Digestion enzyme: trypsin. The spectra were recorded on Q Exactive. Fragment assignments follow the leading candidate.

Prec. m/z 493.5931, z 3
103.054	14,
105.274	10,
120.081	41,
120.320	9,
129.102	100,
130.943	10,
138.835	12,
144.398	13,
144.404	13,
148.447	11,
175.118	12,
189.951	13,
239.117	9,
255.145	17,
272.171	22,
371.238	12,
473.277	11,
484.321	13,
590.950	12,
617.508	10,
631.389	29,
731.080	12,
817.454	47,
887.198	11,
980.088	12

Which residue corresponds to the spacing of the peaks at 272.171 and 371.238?
With a residue mass of 99.068, valine (V) matches the gap of 99.067.

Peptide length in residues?
Length: 13 residues.

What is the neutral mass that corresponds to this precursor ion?
Multiplying (m/z − 1.00728) by 3 gives a neutral mass of 1477.757 Da.

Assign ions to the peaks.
{"175.12": "y1 +R", "272.17": "y2 +P", "371.24": "y3 +V", "484.32": "y4 +I", "631.39": "y5 +F", "817.45": "y7 +GE", "473.28": "y8++ +K", "255.15": "y2-NH3", "129.10": "a2", "120.08": "Imm-F"}

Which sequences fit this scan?
GVFDDKGEFIVPR
Estimated confidence: 0.99

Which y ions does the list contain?
y1, y2, y3, y4, y5, y7 and y8.